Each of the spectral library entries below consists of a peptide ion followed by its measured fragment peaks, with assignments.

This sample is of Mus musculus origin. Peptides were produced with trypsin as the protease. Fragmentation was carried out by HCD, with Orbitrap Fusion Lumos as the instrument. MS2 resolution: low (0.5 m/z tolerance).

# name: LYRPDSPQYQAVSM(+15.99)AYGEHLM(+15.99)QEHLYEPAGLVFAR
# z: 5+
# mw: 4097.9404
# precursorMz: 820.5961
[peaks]
(147.13, 161)
(226.10, 157)
(292.04, 194)
(415.76, 130)
(416.24, 159)
(423.81, 212)
(433.20, 163) b3
(479.24, 378) b8^2
(560.74, 207) b9^2
(561.13, 161)
(624.73, 249) b10^2
(625.20, 252)
(645.32, 167) b5
(660.24, 382) b11^2
(660.81, 231)
(661.30, 152)
(709.77, 140) b12^2
(732.30, 386) b6
(733.22, 320)
(739.10, 148)
(768.98, 178)
(771.75, 201)
(774.03, 173)
(775.05, 569) b20^3
(775.50, 352)
(785.32, 130)
(790.28, 146)
(792.84, 155)
(797.84, 136)
(798.37, 165)
(802.15, 132)
(803.28, 311)
(808.26, 130)
(809.39, 132)
(811.36, 202) b7-H2O
(812.46, 285)
(814.46, 156)
(815.24, 210)
(816.22, 367)
(816.94, 268)
(830.43, 457) y8
(831.45, 273) y8 iso1
(843.06, 174)
(844.51, 131)
(850.34, 155)
(865.68, 484) y22^3
(873.39, 494)
(888.86, 266)
(889.43, 153)
(894.41, 752) y23^3
(894.91, 999)
(895.41, 177)
(895.87, 275)
(906.26, 203)
(906.69, 135)
(924.35, 145)
(926.33, 135)
(927.39, 446) y24^3
(927.69, 374)
(928.12, 817)
(928.72, 172)
(929.12, 161)
(929.61, 164)
(930.06, 236)
(930.56, 223)
(931.11, 180)
(931.63, 204)
(951.16, 796) y25^3
(951.69, 896)
(952.13, 402)
(957.38, 911) b8
(958.42, 522) b8 iso1
(959.49, 251)
(960.40, 136)
(965.20, 148)
(968.58, 575)
(969.10, 244)
(987.87, 177)
(988.31, 235)
(988.80, 286)
(989.26, 130)
(993.78, 170)
(994.37, 518)
(995.09, 204)
(1007.33, 188)
(1014.53, 137)
(1026.65, 131)
(1029.37, 140)
(1048.00, 184)
(1048.47, 334) y27^3
(1048.88, 210)
(1049.38, 147)
(1120.46, 225) b9
(1121.43, 153) b9 iso1
(1122.56, 222) y10
(1123.52, 197) y10 iso1
(1125.45, 185)
(1125.93, 186)
(1128.45, 229)
(1188.92, 141)
$$$$
Certainty: high